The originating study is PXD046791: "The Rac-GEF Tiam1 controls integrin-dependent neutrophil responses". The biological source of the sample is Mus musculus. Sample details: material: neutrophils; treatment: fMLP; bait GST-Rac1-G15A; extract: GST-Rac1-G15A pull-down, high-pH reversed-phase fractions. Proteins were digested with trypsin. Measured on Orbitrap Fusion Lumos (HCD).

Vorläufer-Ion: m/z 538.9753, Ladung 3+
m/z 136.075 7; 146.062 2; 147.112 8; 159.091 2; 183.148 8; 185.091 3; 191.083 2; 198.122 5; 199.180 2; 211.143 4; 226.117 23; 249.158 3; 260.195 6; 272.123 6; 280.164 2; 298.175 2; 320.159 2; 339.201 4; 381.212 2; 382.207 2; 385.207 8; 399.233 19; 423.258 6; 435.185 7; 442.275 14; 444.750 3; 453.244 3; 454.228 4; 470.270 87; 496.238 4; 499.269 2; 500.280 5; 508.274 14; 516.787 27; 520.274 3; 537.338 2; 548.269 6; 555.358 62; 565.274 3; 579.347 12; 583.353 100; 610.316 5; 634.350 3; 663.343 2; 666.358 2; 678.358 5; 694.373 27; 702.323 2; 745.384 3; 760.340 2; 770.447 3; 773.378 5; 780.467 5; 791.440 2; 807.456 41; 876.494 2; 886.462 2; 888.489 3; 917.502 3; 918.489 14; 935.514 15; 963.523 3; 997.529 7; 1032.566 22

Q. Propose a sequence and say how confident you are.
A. RIEAIPQIDK(fo)YLK (high)

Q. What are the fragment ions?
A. 147.112 (y1+); 260.195 (y2+); 423.258 (y3+); 579.347 (y4+); 694.373 (y5+); 807.456 (y6+); 935.514 (y7+); 1032.566 (y8+); 516.787 (y8++); 399.233 (b3+); 470.270 (b4+); 583.353 (b5+); 917.502 (y7-H2O+); 918.489 (y7-NH3+); 508.274 (y8-NH3++); 382.207 (b3-NH3+); 453.244 (b4-NH3+); 791.440 (b7-NH3+); 442.275 (a4+); 555.358 (a5+); 183.148 (int(IP-CO)); 198.122 (int(PQ-CO)); 211.143 (int(IP)); 226.117 (int(PQ)); 272.123 (int(DK(fo))); 320.159 (int(K(fo)Y)); 339.201 (int(IPQ)); 385.207 (int(IDK(fo))); 435.185 (int(DK(fo)Y)); 454.228 (int(PQID)); 548.269 (int(IDK(fo)Y)); 610.316 (int(PQIDK(fo))); 773.378 (int(PQIDK(fo)Y)); 136.075 (Y immonium)

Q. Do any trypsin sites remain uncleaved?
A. 1 skipped, after R1.

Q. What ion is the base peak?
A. m/z 583.353 corresponds to b5+, i.e. the first 5 residues (RIEAI), charge 1+.